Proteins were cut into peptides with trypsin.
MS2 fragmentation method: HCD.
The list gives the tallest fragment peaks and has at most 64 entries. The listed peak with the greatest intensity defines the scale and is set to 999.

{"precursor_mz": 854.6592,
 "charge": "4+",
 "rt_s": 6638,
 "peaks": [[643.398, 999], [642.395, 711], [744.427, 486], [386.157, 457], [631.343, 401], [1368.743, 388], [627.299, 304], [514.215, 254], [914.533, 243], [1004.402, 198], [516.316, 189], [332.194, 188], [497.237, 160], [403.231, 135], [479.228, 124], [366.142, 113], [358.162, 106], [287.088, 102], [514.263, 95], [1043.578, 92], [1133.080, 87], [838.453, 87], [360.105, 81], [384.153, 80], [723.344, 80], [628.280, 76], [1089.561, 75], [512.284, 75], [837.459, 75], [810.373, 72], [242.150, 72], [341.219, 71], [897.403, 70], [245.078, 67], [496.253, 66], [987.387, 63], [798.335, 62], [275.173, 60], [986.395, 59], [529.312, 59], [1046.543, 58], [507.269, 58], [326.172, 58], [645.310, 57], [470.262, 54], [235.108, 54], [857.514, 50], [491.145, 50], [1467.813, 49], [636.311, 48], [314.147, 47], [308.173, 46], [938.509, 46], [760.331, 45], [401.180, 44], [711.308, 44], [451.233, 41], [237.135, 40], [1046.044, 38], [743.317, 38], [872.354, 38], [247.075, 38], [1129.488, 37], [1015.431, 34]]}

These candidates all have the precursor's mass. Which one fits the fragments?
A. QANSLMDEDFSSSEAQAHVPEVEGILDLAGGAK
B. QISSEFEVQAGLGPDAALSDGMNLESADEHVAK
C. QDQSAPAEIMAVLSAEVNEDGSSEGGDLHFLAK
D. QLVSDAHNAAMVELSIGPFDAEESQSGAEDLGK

Select A (QANSLMDEDFSSSEAQAHVPEVEGILDLAGGAK).

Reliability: confident
Peaks accounted for: internal FS at 235.108 | internal HV at 237.135 | internal LAG at 242.150 | internal DE at 245.078 | internal MD at 247.075 | y3 at 275.173 | internal AHV at 308.173 | b3 at 314.147 | internal VPE at 326.172 | y4 at 332.194 | internal EVE at 358.162 | internal DED at 360.105 | b4-NH3 at 384.153 | b4 at 401.180 | y5 at 403.231 | internal MDED at 491.145 | b5-H2O at 496.253 | b5-NH3 at 497.237 | b5 at 514.263 | y6 at 516.316 | b6-H2O at 627.299 | b6-NH3 at 628.280 | y7 at 631.343 | b6 at 645.310 | y8 at 744.427 | b7 at 760.331 | y17++ at 838.453 | y9 at 857.514 | b8-NH3 at 872.354 | y10 at 914.533 | b9-H2O at 986.395 | b9 at 1004.402 | b19-H2O++ at 1015.431 | y11 at 1043.578 | y21++ at 1046.044 | y21++ iso1 at 1046.543 | y22++ at 1089.561 | y23++ at 1133.080 | y14 at 1368.743 | y15 at 1467.813